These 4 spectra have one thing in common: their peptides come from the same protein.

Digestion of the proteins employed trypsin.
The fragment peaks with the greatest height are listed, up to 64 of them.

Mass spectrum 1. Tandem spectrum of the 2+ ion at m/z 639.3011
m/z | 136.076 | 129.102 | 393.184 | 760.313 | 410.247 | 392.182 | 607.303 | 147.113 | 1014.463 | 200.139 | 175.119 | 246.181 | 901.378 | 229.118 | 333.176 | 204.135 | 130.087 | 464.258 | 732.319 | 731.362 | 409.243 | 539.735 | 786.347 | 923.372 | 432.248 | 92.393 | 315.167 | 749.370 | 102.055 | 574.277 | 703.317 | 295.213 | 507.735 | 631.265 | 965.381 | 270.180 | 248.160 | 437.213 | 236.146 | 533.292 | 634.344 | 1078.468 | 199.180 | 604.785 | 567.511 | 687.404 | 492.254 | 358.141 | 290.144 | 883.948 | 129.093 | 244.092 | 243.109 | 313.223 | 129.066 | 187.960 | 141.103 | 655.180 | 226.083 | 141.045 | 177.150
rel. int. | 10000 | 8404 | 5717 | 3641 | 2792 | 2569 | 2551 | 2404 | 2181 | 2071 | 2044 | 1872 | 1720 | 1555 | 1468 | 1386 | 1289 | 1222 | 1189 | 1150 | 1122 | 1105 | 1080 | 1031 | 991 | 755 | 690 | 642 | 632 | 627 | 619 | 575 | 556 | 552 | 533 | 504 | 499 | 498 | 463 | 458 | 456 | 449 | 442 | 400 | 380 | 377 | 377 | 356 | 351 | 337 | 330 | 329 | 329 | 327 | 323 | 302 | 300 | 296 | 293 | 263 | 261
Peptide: AKLDM(ox)EHFDR, high
Fragment assignments: 102.055 [immonium E], 175.119 [y1], 200.139 [b2], 290.144 [y2], 295.213 [b3-H2O], 313.223 [b3], 410.247 [b4-H2O], 437.213 [y3], 507.735 [y8-CH4SO++], 539.735 [y8++], 574.277 [y4], 607.303 [precursor-CH4SO++], 703.317 [y5], 901.378 [y7-CH4SO], 965.381 [y7], 1014.463 [y8-CH4SO], 1078.468 [y8]

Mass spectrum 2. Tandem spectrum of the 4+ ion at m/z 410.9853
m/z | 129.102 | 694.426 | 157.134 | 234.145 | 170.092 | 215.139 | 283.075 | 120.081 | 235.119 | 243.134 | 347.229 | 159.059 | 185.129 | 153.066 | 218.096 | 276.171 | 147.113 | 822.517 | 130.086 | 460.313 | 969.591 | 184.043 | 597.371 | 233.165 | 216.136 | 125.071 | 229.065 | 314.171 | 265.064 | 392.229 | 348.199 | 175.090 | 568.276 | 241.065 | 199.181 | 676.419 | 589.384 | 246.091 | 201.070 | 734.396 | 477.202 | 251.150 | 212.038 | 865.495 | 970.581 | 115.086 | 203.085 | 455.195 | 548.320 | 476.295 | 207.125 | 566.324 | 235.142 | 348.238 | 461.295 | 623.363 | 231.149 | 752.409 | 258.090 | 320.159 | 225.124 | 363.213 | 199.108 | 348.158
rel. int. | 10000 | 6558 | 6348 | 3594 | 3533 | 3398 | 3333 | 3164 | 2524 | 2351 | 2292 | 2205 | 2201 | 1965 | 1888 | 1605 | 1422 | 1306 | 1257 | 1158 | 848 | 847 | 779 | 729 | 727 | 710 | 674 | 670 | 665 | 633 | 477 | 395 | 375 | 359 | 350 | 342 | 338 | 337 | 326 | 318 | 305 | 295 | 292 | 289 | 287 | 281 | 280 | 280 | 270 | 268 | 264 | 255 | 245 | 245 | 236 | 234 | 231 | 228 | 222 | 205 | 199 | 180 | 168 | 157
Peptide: NMALELFKPHLLSK, high
Fragment assignments: 120.081 [immonium F], 129.102 [y1-H2O], 130.086 [y1-NH3], 147.113 [y1], 216.136 [y2-H2O], 218.096 [a2], 229.065 [b2-NH3], 234.145 [y2], 246.091 [b2], 314.171 [int. ALE], 347.229 [y3], 363.213 [int. KPH], 460.313 [y4], 476.295 [y8-H2O++], 548.320 [int. PHLLS], 597.371 [y5], 676.419 [y6-H2O], 694.426 [y6], 822.517 [y7], 969.591 [y8]

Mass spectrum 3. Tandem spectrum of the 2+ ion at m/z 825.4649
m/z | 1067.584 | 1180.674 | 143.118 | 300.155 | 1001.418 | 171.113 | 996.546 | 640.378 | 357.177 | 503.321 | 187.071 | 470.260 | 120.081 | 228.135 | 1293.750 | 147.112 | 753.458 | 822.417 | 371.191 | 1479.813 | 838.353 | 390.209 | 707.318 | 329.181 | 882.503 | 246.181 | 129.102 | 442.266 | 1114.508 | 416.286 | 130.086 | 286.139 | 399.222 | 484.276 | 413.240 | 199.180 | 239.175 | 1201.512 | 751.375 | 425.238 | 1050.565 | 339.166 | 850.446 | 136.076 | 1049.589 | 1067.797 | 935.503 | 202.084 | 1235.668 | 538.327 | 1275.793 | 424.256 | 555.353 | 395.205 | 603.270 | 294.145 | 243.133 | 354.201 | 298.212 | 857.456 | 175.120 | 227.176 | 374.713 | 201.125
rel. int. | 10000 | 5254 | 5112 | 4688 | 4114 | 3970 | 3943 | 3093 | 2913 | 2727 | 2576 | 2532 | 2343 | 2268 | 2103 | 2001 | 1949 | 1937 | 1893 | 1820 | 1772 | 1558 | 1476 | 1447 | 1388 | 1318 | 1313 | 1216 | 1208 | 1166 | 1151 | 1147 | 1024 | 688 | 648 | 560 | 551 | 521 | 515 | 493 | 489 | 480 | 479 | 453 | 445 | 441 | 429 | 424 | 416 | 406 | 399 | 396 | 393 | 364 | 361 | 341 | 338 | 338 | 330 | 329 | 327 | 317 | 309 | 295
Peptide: AVGELLANELHSGLVK, high
Fragment assignments: 129.102 [y1-H2O], 130.086 [y1-NH3], 143.118 [a2], 147.112 [y1], 171.113 [b2], 187.071 [int. GE], 199.180 [int. LL-CO], 227.176 [int. LL], 228.135 [b3], 243.133 [int. EL], 246.181 [y2], 286.139 [int. VGE], 298.212 [int. LLA], 300.155 [int. GEL], 329.181 [a4], 339.166 [b4-H2O], 357.177 [b4], 395.205 [int. LHSG], 399.222 [int. VGEL], 413.240 [int. GELL], 416.286 [y4], 442.266 [a5], 470.260 [b5], 503.321 [y5], 640.378 [y6], 753.458 [y7], 882.503 [y8], 996.546 [y9], 1050.565 [y10-NH3], 1067.584 [y10], 1180.674 [y11], 1293.750 [y12], 1479.813 [y14]

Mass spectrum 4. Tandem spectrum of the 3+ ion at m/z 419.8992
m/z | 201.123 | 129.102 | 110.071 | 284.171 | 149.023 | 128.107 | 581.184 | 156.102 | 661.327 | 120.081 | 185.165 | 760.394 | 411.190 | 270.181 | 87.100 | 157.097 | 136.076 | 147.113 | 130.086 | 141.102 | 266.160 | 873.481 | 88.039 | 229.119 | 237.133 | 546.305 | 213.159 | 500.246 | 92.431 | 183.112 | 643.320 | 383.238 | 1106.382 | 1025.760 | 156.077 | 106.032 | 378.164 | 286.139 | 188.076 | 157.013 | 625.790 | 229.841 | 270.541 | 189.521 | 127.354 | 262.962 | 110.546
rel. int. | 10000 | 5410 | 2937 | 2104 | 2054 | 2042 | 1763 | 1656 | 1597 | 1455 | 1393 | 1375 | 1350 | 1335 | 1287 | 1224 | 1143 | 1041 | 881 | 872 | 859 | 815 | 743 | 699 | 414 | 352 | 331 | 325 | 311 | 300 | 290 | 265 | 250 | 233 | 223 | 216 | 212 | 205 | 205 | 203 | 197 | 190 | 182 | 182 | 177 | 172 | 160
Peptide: DIGVLVDYVHK, high
Fragment assignments: 88.039 [a1], 110.071 [immonium H], 129.102 [y1-H2O], 130.086 [y1-NH3], 136.076 [immonium Y], 147.113 [y1], 157.097 [int. GV], 185.165 [int. VL-CO], 201.123 [a2], 213.159 [int. VL], 229.119 [b2], 237.133 [int. VH], 266.160 [y2-H2O], 270.181 [int. IGV], 284.171 [y2], 286.139 [b3], 378.164 [int. VDY], 383.238 [y3], 546.305 [y4], 643.320 [y5-H2O], 661.327 [y5], 760.394 [y6], 873.481 [y7]

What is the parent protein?
Bifunctional DNA-directed RNA polymerase subunit beta-beta' (rpoBC, O25806, Helicobacter pylori).